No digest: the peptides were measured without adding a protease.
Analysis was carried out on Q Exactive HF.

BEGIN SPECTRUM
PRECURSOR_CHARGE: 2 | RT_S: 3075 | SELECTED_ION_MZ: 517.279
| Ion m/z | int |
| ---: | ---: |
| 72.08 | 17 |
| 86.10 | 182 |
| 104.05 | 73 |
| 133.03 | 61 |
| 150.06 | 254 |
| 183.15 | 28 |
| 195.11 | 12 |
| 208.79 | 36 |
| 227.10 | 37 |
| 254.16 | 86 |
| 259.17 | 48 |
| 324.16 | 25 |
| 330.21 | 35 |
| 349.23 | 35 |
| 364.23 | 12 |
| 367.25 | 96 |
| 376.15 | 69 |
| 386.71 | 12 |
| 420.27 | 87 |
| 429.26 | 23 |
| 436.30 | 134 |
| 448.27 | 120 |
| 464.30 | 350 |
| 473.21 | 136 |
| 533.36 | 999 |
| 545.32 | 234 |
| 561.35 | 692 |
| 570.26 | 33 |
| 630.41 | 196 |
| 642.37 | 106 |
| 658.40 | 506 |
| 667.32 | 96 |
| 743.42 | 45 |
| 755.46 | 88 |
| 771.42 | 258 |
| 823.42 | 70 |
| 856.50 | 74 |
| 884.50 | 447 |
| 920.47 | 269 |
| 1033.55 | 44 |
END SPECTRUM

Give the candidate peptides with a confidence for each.
LPRPPPPEM
ID confidence: confident, 99%

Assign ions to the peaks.
mz,ion
150.06,y1
376.15,y3
473.21,y4
570.26,y5
667.32,y6
823.42,y7
920.47,y8
367.25,b3
464.30,b4
561.35,b5
658.40,b6
755.46,b7
884.50,b8
349.23,b3-18
183.15,a2
436.30,a4
533.36,a5
630.41,a6
856.50,a8
1033.55,precursor
195.11,internal PP
227.10,internal PE
254.16,internal PR
324.16,internal PPE
448.27,internal PRPP
545.32,internal PRPPP
642.37,internal PRPPPP
86.10,immonium L/I
104.05,immonium M

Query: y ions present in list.
y1, y3, y4, y5, y6, y7 and y8.

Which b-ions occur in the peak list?
b3, b4, b5, b6, b7 and b8.

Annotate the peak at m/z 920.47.
The identity of the m/z 920.47 peak is y8: the last 8 residues (PRPPPPEM), charge 1+.

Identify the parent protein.
Solute carrier family 25 member 3 (SLC25A3, Q00325), residues 342 to 350.